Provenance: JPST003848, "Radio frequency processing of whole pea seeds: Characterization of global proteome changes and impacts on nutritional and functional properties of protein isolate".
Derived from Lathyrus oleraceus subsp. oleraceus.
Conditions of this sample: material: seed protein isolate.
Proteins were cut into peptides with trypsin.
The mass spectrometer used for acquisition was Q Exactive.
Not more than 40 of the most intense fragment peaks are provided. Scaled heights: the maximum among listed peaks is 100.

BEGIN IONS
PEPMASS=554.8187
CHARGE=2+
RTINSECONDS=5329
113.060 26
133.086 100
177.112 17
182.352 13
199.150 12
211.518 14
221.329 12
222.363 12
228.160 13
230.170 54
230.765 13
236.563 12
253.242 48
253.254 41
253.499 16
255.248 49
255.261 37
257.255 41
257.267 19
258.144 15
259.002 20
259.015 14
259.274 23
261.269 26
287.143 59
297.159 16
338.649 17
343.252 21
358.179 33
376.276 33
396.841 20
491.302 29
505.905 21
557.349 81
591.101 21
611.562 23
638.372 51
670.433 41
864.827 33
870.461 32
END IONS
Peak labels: y1 +K[TMT6plex] 376.276, y2 +D 491.302, y3 +F 638.372, b2 +[Acetyl]-ML 287.143, b3 +A 358.179, intact tag 230.170
Call: [Acetyl]-MLAIFDK[TMT6plex] [98%]
Modifications: acetylation on the N-terminus and a TMT 6/10/11-plex tag on K7 | Molecular formula: C49[13C]4H86N9[15N]O13S | Share of listed intensity explained: 22% | Cleavages seen: 5 of 6 | Taxon: Pisum sativum | Neutral mass: 1107.623 Da